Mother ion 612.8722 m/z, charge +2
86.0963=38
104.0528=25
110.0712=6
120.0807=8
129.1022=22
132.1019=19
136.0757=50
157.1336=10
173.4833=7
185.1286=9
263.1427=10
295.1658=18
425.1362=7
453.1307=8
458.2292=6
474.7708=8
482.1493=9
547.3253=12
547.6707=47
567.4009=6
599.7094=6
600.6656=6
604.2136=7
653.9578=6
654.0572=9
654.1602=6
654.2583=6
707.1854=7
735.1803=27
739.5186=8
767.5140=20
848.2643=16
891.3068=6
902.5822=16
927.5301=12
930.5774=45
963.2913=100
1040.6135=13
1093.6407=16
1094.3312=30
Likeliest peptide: ALILRSIYYL 0.99
Modifications: none
Calculated mass: 1223.7278 Da
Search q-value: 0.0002
Protein: Inositol 1,4,5-trisphosphate-gated calcium channel ITPR3 (ITPR3, Q14573)
Protein positions: 2267-2276
Organism: Homo sapiens
Residues the ladder does not order: A1-L2, L4-R5, S6-I7
Ion assignments: L/I immonium 86.0963, y1 132.1019, Y immonium 136.0757, a2 157.1336, b2 185.1286, y2 295.1658, y3 458.2292, b9++ 547.3253, b5 567.4009, a7 739.5186, b7 767.5140, a8 902.5822, y7 927.5301, b8 930.5774, y8 1040.6135, b9 1093.6407

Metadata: Sample: Homo sapiens. Recorded for this sample: run type: fraction series; strain: SK-N-MC expressing HLA-A*02:01; material: cells; health: Ewing sarcoma; treatment: interferon gamma; dose: 100 IU/mL; time: 24 h; extract: HLA class I peptides (bb7.2 immunoprecipitation); fraction: 9. A protease was not used on the sample before the peptides were measured. Data were collected with HCD fragmentation on Orbitrap Fusion.